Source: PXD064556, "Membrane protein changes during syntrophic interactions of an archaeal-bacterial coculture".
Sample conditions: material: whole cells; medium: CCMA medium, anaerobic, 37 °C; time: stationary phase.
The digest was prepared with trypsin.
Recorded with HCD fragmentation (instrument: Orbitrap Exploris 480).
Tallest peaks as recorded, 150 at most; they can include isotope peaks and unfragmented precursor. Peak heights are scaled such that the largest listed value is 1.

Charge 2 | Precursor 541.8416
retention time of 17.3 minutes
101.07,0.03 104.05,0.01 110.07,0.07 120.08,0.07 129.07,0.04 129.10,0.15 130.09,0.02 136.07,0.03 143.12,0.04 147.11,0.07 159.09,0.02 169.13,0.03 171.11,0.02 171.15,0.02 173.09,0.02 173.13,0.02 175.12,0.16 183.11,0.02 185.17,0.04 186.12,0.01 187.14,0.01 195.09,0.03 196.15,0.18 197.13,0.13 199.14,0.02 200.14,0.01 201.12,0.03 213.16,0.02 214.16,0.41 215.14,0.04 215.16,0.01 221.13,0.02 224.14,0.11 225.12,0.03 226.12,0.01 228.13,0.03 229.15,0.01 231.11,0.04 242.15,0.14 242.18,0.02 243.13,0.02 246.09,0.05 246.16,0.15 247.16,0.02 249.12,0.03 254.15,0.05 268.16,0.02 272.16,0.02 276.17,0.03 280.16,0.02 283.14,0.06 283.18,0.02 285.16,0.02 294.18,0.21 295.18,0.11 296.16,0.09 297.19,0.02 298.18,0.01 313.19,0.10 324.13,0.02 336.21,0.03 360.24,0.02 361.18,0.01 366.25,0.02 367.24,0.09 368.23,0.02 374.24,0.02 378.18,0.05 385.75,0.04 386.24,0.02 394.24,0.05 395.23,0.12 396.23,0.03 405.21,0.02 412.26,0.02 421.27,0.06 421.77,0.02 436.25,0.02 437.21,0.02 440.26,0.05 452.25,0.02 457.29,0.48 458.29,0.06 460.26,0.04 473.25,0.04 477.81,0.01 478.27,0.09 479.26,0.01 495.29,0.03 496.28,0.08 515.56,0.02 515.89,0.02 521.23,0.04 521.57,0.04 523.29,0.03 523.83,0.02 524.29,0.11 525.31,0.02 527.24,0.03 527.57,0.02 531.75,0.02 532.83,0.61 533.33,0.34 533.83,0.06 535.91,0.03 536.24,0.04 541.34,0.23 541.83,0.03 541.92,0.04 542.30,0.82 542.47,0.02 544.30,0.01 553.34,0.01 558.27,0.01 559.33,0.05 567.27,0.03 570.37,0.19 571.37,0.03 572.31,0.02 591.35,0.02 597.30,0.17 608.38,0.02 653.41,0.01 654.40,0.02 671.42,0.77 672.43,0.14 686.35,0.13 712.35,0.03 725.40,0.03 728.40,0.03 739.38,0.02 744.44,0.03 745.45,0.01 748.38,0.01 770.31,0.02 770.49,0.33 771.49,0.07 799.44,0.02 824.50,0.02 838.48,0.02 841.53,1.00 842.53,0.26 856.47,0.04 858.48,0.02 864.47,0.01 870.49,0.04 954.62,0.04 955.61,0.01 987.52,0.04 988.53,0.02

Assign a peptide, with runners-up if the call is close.
QIAVTLPGKR (almost certain)

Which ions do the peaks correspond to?
101.07 a1 | 143.12 AV-CO internal | 171.11 AV internal | 175.12 y1 | 183.11 VT-H2O internal | 186.12 GK internal | 201.12 VT internal | 214.16 a2 | 215.16 a2 13C | 224.14 b2-H2O | 225.12 b2-NH3 | 242.15 b2 | 254.15 AVT-H2O internal | 268.16 LPG internal | 272.16 AVT internal | 283.18 PGK internal | 295.18 b3-H2O | 296.16 b3-NH3 | 313.19 b3 | 336.21 y6++ | 360.24 y3 | 385.75 y7++ | 394.24 b4-H2O | 395.23 b4-NH3 | 396.23 b4-NH3 13C | 412.26 b4 | 421.27 y8++ | 440.26 y4-NH3 | 457.29 y4 | 458.29 y4 13C | 477.81 y9++ | 495.29 b5-H2O | 496.28 b5-NH3 | 532.83 p-H2O++ | 533.33 p-H2O++ 13C | 533.83 p-H2O++ 13C2 | 570.37 y5 | 571.37 y5 13C | 608.38 b6-H2O | 653.41 y6-H2O | 654.40 y6-NH3 | 671.42 y6 | 672.43 y6 13C | 770.49 y7 | 771.49 y7 13C | 824.50 y8-NH3 | 841.53 y8 | 842.53 y8 13C | 954.62 y9
Likely co-fragmented peptide: IEGHLKAEVVVENGKVVDAR, charge 4, m/z 541.31; its peaks: 243.13 b2 | 246.16 y2 | 361.18 y3 | 437.21 b4 | 460.26 y4 | 559.33 y5 | 744.44 y7 | 858.48 y8